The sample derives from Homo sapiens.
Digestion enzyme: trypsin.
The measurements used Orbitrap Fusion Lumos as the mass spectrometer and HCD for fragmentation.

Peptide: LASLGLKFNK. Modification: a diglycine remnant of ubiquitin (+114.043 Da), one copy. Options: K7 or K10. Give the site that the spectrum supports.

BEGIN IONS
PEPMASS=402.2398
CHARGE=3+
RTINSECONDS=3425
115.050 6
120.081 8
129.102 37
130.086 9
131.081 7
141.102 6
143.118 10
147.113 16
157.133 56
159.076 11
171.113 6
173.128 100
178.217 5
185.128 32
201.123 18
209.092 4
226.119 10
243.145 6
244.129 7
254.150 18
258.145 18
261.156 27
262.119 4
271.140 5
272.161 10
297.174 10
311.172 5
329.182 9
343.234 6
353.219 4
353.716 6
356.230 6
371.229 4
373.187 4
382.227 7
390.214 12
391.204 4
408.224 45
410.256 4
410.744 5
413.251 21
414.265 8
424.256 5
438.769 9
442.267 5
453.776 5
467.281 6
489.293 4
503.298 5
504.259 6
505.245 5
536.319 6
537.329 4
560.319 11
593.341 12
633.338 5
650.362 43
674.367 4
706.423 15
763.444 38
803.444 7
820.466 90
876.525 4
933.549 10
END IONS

Site = K7; peptide = LASLGLK[GG]FNK. It is K7, and not K10, that fits y1 at 147.113 and y3 at 408.224.

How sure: 99%
Matched peaks: F immonium (120.081), y1-H2O (129.102), y1-NH3 (130.086), y2 2+ (131.081), int. LG-CO (143.118), y1 (147.113), a2 (157.133), int. AS (159.076), int. LG (171.113), int. SL-CO (173.128), b2 (185.128), int. SL (201.123), y2-H2O (243.145), y2-NH3 (244.129), b3-H2O (254.150), int. SLG (258.145), y2 (261.156), int. FN (262.119), b3 (272.161), int. ASLG (329.182), int. LK[GG] (356.230), int. SLGL (371.229), y5 2+ (382.227), y3-H2O (390.214), y3 (408.224), int. GLK[GG] (413.251), b5-H2O (424.256), b5 (442.267), y7 2+ (467.281), int. LK[GG]F (503.298), int. K[GG]FN (504.259), int. GLK[GG]F (560.319), y4-NH3 (633.338), y4 (650.362), y5 (763.444), y6-NH3 (803.444), y6 (820.466), y7 (933.549)